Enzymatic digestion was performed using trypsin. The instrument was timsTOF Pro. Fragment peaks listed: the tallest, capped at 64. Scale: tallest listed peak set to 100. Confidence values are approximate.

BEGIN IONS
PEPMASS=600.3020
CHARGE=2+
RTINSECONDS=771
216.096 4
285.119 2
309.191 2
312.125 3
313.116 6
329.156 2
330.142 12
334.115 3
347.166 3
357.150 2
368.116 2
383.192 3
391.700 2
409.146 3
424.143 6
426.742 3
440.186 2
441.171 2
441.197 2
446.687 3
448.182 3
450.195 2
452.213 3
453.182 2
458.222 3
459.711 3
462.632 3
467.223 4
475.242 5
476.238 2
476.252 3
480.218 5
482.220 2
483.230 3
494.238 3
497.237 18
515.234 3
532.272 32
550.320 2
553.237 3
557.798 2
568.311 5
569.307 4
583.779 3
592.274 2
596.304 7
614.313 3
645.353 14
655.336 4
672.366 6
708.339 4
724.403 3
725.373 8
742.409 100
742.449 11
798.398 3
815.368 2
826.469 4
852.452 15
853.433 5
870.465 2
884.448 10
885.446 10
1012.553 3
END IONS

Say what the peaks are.
475.242 [y4]; 532.272 [y5]; 645.353 [y6]; 742.409 [y7]; 870.465 [y8]; 216.096 [b2]; 330.142 [b3]; 458.222 [y4-NH3]; 724.403 [y7-H2O]; 725.373 [y7-NH3]; 852.452 [y8-H2O]; 853.433 [y8-NH3]; 312.125 [b3-H2O]; 313.116 [b3-NH3]; 440.186 [b4-H2O]; 441.171 [b4-NH3]; 708.339 [b7-NH3]; 357.150 [int(NNQ)]; 383.192 [int(PLGD)]; 497.237 [int(PLGDN)]; 596.304 [int(PLGDNV)]

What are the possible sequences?
TNNQPLGDNVK (almost certain)

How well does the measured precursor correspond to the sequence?
That is an error of -4.0 ppm, since the calculated m/z is 600.3044.